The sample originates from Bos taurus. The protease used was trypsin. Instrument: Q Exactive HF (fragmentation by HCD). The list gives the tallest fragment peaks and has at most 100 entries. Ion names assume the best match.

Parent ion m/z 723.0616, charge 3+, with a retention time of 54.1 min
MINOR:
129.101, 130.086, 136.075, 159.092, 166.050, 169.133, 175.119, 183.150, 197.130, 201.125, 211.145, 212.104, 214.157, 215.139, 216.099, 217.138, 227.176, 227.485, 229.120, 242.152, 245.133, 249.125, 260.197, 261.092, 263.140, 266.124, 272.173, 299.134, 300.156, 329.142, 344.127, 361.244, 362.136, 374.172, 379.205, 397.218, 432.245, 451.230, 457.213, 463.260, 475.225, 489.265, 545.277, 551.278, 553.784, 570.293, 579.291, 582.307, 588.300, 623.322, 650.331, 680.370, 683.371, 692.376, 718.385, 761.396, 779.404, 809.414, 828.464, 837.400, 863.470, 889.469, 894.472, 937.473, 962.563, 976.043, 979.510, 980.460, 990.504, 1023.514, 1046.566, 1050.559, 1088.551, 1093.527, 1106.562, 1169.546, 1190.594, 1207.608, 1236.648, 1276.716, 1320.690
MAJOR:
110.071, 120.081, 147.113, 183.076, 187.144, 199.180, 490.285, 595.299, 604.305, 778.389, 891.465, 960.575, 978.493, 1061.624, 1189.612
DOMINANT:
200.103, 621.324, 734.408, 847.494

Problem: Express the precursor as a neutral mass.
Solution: 2166.163 Da, where the mass equals 3 times (m/z − 1.00728).

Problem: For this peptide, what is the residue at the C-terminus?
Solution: That is lysine (K).

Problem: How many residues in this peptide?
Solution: 19 amino acid residues.

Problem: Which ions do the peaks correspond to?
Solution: 147.113 (y1), 260.197 (y2), 361.244 (y3), 490.285 (y4), 621.324 (y5), 734.408 (y6), 847.494 (y7), 960.575 (y8), 1061.624 (y9), 1276.716 (y11), 200.103 (b2), 329.142 (b3), 650.331 (b6), 778.389 (b7), 891.465 (b8), 978.493 (b9), 1106.562 (b10), 553.784 (b10++), 1207.608 (b11), 604.305 (b11++), 1320.690 (b12), 129.101 (y1-H2O), 130.086 (y1-NH3), 976.043 (y17-NH3++), 183.076 (b2-NH3), 1088.551 (b10-H2O), 545.277 (b10-NH3++), 1189.612 (b11-H2O), 1190.594 (b11-NH3), 595.299 (b11-H2O++), 863.470 (a8), 187.144 (int(TL-CO)), 197.130 (int(TL-H2O)), 199.180 (int(LI-CO)), 201.125 (int(LS)), 215.139 (int(TL)), 216.099 (int(SQ)), 217.138 (int(LM-CO)), 227.176 (int(LI)), 245.133 (int(LM)), 261.092 (int(ME)), 266.124 (int(HQ)), 344.127 (int(MET-H2O)), 362.136 (int(MET)), 374.172 (int(LME)), 379.205 (int(LHQ)), 451.230 (int(EALH)), 110.071 (imm(H))

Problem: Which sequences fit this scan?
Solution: AQEALHQLSQTLILMETIK [0.99]